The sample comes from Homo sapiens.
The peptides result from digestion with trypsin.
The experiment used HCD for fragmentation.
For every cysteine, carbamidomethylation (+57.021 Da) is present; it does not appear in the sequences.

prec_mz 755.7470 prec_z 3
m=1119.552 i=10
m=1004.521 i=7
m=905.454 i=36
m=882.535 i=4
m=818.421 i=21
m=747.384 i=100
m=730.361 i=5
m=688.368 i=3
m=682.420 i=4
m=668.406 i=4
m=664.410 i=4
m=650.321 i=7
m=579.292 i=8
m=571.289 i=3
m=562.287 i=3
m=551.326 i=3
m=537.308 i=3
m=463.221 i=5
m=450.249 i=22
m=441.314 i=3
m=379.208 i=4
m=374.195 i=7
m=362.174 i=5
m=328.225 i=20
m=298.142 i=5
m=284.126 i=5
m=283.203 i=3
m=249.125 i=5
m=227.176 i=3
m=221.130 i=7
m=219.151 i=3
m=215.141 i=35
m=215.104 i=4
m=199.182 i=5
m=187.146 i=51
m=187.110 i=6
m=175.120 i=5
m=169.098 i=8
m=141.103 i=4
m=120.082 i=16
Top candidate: TILISTAVTFVDVSAPAEAGFR, 99%
Monoisotopic mass: 2264.2052 Da; Mass error: +6.1 ppm; Share of listed intensity explained: 91%; Cleavages seen: 12 of 21; Organism: Homo sapiens; Neutral mass: 2264.219 Da; Order taken from the database: T1-I2, S5-V11, P16-A17, G20-F21
Peaks accounted for: 120.082 -> immonium F | 141.103 -> internal AP-CO | 169.098 -> internal AP | 175.120 -> y1+ | 187.110 -> internal VS | 187.146 -> a2+ | 199.182 -> internal IL-CO | 215.104 -> internal VD | 215.141 -> b2+ | 221.130 -> internal TF-CO | 227.176 -> internal IL | 249.125 -> internal TF | 298.142 -> internal PAE | 328.225 -> b3+ | 362.174 -> internal FVD | 374.195 -> y7++ | 379.208 -> y3+ | 441.314 -> b4+ | 450.249 -> y4+ | 463.221 -> internal TFVD | 579.292 -> y5+ | 682.420 -> b7-H2O+ | 730.361 -> y7-NH3+ | 747.384 -> y7+ | 818.421 -> y8+ | 882.535 -> b9-H2O+ | 905.454 -> y9+ | 1004.521 -> y10+ | 1119.552 -> y11+